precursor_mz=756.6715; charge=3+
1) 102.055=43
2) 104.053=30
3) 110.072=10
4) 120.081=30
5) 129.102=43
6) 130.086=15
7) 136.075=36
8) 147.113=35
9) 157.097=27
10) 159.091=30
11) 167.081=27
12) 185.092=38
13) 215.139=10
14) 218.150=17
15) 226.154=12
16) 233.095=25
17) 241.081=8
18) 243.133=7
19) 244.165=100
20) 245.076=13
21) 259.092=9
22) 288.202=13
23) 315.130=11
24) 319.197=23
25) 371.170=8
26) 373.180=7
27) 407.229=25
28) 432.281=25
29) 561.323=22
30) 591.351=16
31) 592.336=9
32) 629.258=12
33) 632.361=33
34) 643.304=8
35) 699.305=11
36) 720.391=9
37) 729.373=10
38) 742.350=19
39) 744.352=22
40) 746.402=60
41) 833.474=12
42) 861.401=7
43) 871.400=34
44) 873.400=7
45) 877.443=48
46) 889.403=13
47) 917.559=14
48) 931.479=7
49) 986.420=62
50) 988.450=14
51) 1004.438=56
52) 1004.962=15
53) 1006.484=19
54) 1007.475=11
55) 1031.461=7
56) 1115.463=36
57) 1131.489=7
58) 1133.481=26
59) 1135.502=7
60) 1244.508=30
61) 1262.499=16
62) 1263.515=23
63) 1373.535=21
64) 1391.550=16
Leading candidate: EMTERLEDEEEMNAELTAK
Estimated confidence: near certain, 99%
Formula: C91H150N24O39S2
Theoretical neutral mass: 2266.9933 Da
Explained intensity: 58%
Residues the ladder does not order: E1-E7
Peak labels:
| m/z | ion |
|---|---|
| 102.06 | a1 |
| 104.05 | Imm-M |
| 129.10 | y1-18 |
| 130.09 | y1-17 |
| 147.11 | y1 |
| 215.14 | internal LT |
| 218.15 | y2 |
| 233.10 | a2 |
| 241.08 | internal EE-18 |
| 243.13 | internal LE |
| 245.08 | internal ED |
| 259.09 | internal EE |
| 315.13 | internal NAE |
| 319.20 | y3 |
| 432.28 | y4 |
| 561.32 | y5 |
| 632.36 | y6 |
| 729.37 | y7-17 |
| 742.35 | b6-18 |
| 746.40 | y7 |
| 871.40 | b7-18 |
| 877.44 | y8 |
| 889.40 | b7 |
| 986.42 | b8-18 |
| 1004.44 | b8 |
| 1006.48 | y9 |
| 1115.46 | b9-18 |
| 1133.48 | b9 |
| 1244.51 | b10-18 |
| 1373.54 | b11-18 |
| 1391.55 | b11 |

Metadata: The sample was obtained from Mus musculus. Sample conditions: material: heart. The protease used was trypsin. Run on Q Exactive.